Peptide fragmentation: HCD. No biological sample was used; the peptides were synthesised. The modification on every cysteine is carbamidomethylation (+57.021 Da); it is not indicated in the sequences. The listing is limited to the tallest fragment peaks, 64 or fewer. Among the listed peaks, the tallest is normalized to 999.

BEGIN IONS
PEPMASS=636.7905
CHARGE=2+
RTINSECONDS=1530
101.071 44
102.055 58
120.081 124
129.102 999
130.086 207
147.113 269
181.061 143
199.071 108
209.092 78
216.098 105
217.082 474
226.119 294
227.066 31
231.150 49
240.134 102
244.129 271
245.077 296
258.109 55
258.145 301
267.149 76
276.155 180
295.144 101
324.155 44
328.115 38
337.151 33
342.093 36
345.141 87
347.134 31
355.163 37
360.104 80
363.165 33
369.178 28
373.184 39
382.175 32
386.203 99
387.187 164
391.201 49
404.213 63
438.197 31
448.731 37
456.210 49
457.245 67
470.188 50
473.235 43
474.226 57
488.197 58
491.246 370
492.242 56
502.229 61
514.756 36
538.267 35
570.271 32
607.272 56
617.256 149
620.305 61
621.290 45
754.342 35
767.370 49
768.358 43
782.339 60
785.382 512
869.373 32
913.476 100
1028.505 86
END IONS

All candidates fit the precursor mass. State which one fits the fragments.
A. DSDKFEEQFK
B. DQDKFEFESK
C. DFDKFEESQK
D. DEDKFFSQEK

D, namely DEDKFFSQEK.

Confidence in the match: secure
Identified fragments:
101.071: immonium Q
102.055: immonium E
120.081: immonium F
129.102: y(1)-H2O
130.086: y(1)-NH3
147.113: y(1)
216.098: internal-SQ
217.082: a(2)
227.066: b(2)-H2O
244.129: internal-DK
245.077: b(2)
258.109: internal-QE
258.145: y(2)-H2O
267.149: internal-FF-CO
276.155: y(2)
295.144: internal-FF
342.093: b(3)-H2O
345.141: internal-SQE
360.104: b(3)
363.165: internal-FSQ
382.175: internal-FFS
386.203: y(3)-H2O
387.187: y(3)-NH3
391.201: internal-DKF
404.213: y(3)
448.731: y(7)-NH3 2+
457.245: y(7) 2+
470.188: b(4)-H2O
473.235: y(4)-H2O
488.197: b(4)
491.246: y(4)
514.756: y(8) 2+
538.267: internal-DKFF
570.271: y(9)-H2O 2+
617.256: b(5)-H2O
620.305: y(5)-H2O
621.290: y(5)-NH3
754.342: a(6)
767.370: y(6)-H2O
768.358: y(6)-NH3
782.339: b(6)
785.382: y(6)
869.373: b(7)
913.476: y(7)
1028.505: y(8)